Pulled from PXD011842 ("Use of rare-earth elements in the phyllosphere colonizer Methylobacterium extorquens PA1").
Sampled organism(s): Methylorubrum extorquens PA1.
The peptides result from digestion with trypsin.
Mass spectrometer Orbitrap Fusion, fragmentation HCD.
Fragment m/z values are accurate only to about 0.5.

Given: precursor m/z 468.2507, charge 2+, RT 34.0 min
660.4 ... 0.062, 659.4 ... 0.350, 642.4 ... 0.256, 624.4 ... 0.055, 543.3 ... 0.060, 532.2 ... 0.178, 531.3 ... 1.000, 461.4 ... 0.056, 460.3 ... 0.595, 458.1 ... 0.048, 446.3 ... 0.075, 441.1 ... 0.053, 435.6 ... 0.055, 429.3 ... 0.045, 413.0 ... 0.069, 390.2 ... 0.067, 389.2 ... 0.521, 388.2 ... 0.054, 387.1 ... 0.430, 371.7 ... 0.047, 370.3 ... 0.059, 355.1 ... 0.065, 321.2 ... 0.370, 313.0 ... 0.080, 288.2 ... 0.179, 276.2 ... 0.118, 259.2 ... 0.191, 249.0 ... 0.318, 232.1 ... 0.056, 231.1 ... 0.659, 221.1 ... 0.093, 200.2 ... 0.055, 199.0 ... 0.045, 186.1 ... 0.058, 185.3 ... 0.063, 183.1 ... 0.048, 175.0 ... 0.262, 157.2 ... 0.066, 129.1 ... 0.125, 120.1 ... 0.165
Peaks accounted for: {"y(1) +R": 175.0, "y(2) +L": 288.2, "y(3) +T": 389.2, "y(4) +A": 460.3, "y(4)++": 231.1, "y(5) +A": 531.3, "y(6) +Q": 659.4, "y(1)-H2O": 157.2, "y(6)-NH3": 642.4, "b(2)-H2O": 259.2, "b(3)-H2O": 387.1, "b(4)-H2O": 458.1, "a(2)": 249.0, "imm F": 120.1, "y(3) isotope": 390.2, "y(4) isotope": 461.4, "y(5) isotope": 532.2, "y(6) isotope": 660.4}
Top hit: EFQAATLR
ID confidence: firm, 99%
PTMs: none
Molecular formula: C41H66N12O13
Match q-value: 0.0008
Precursor neutral mass: 934.487 Da
Stretches of unproven order: E1-F2